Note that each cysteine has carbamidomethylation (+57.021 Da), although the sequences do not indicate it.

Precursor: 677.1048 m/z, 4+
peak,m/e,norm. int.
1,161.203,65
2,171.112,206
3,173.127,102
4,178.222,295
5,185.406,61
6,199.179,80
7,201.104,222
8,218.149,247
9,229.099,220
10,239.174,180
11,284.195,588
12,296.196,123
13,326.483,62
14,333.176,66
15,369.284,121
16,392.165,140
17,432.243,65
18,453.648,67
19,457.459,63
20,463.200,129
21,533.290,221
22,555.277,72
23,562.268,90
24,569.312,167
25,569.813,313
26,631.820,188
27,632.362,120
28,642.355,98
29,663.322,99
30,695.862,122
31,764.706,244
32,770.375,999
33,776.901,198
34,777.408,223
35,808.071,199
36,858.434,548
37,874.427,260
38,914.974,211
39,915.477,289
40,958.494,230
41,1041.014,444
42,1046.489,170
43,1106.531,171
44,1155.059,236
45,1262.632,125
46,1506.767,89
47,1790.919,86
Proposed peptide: LGLLPMYAVNQDKHGTAYTVTVDAK, probability 0.99
Formula: C121H193N31O37S
Calculated monoisotopic mass: 2704.3894 Da
Precursor error: +0.2 ppm
Bond coverage: 13 of 24
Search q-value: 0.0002
From protein: Riboflavin biosynthesis protein RibBA (ribAB, I7GAE8)
Protein positions: 69-93
Species: Mycolicibacterium smegmatis
Neutral mass: 2704.390 Da
Residues whose order the peaks leave open: L1-G2, Y7-V9, N10-D12, H14-T19, A24-K25
Annotation:
mz,ion
218.149,y2
333.176,y3
432.243,y4
533.290,y5
632.362,y6
1262.632,y12
631.820,y12(2+)
695.862,y13(2+)
874.427,y16(2+)
1041.014,y19(2+)
1106.531,y20(2+)
1155.059,y21(2+)
770.375,y21(3+)
808.071,y22(3+)
171.112,b2
284.195,b3
201.104,PM-CO internal
229.099,PM internal
392.165,PMY internal
463.200,PMYA internal
562.268,PMYAV internal

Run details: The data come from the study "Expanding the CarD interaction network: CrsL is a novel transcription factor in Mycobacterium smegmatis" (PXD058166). The sample analysed here came from Mycolicibacterium smegmatis. Sample details: material: cells; genotype: CarD-FLAG; treatment: anhydrotetracycline induction; dose: 1 ng/mL anhydrotetracycline; time: stationary phase (24 h); medium: Middlebrook 7H9 with 0.2% glycerol and 0.05% Tween 80; extract: anti-FLAG immunoprecipitation eluate. Protease for the digest: trypsin. Acquired on Orbitrap Fusion Lumos with HCD.